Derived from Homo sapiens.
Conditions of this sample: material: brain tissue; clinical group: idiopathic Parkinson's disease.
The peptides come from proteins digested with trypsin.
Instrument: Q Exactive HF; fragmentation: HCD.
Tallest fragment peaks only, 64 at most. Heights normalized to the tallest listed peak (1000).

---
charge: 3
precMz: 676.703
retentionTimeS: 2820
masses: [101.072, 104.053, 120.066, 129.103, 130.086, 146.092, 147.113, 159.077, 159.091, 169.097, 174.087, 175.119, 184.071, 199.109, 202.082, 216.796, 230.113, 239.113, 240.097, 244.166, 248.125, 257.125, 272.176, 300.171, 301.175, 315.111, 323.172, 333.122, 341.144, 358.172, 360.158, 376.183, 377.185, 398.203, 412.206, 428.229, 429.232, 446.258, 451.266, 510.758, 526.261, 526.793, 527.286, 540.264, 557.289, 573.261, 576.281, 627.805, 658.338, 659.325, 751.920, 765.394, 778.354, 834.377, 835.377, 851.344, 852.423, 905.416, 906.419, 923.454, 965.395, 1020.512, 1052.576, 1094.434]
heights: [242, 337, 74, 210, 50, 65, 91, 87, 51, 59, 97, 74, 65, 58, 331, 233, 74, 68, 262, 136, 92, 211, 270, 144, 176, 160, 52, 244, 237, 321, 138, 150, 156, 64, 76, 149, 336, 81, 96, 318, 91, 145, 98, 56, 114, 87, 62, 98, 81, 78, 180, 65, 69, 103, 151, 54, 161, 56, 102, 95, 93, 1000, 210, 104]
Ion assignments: 147.11 [y1], 244.17 [y2], 1052.58 [y10], 526.79 [y10++], 751.92 [y15++], 199.11 [b2], 398.20 [b4], 526.26 [b5], 129.10 [y1-H2O], 130.09 [y1-NH3], 101.07 [Imm-Q]
Likeliest peptide: TPAQQPGPAKPPTQQVGTPK
Certainty: very likely, 90%
PTMs: none
Theoretical neutral mass: 2027.0800 Da
Matched intensity: 16%
Cleavages seen: 6 of 19
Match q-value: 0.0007
From protein: Protein piccolo (PCLO, Q9Y6V0)
Protein's organism: Homo sapiens
Measured neutral mass: 2027.087 Da
Order taken from the database: T1-P2, A3-Q4, P6-K10, P11-T18